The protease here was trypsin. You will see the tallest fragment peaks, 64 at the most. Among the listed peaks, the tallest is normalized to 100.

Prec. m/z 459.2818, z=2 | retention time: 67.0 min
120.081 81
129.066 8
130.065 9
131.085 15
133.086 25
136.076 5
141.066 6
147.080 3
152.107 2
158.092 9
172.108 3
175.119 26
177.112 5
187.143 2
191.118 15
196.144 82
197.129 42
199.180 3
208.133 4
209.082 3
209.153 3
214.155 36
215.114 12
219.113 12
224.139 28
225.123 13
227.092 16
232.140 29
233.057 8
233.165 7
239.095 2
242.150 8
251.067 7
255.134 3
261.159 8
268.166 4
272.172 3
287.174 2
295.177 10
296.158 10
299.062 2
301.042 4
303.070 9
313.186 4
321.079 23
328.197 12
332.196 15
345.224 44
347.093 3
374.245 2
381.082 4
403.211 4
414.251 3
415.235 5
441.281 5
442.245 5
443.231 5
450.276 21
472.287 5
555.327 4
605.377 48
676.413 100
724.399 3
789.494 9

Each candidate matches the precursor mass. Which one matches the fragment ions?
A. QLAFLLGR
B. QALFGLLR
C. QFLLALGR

The peptide is QLAFLLGR (A).

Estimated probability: 99%
Annotated peaks: immonium F = 120.081, y1-NH3 = 158.092, y1 = 175.119, int(AF-CO) = 191.118, a2 = 214.155, y2-NH3 = 215.114, int(AF) = 219.113, b2-H2O = 224.139, b2-NH3 = 225.123, y2 = 232.140, int(FL-CO) = 233.165, b2 = 242.150, int(FL) = 261.159, b3-H2O = 295.177, b3-NH3 = 296.158, b3 = 313.186, y3-NH3 = 328.197, int(LAF) = 332.196, y3 = 345.224, int(FLL) = 374.245, y4-NH3 = 441.281, b4-H2O = 442.245, b4-NH3 = 443.231, precursor-H2O²⁺ = 450.276, b5-H2O = 555.327, y5 = 605.377, y6 = 676.413, y7 = 789.494